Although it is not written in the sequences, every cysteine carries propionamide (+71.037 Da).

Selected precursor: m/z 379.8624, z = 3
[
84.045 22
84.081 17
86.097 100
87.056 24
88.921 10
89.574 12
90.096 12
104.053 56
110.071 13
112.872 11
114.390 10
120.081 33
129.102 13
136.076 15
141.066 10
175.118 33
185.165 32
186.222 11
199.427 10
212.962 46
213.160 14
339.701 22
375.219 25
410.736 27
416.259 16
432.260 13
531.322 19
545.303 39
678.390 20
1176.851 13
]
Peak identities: 104.05 is immonium M, 175.12 is y1, 120.08 is immonium F, 410.74 is y7++, 375.22 is y6++, 84.05 is immonium E-H2O, 339.70 is y5++, 678.39 is y5, 531.32 is y4, 84.08 is immonium K-NH3
Best candidate: EGMAAFVEKR
How sure: 99%
Theoretical neutral mass: 1136.5648 Da; Mass error: +0.5 ppm; Bonds covered: 5 of 9; Source protein: Enoyl-CoA hydratase, mitochondrial (ECHS1, Q58DM8); Measured neutral mass: 1136.565 Da; Residues whose order the peaks leave open: E1-M3, V7-K9

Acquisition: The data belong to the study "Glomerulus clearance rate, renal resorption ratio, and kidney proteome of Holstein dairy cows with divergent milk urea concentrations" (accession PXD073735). The sample analysed here came from Bos taurus. Sample conditions: strain: German Holstein; material: kidney cortex and medulla; medium: total mixed ration, 15% crude protein. Cleavage enzyme: trypsin. Instrument: Q Exactive HF.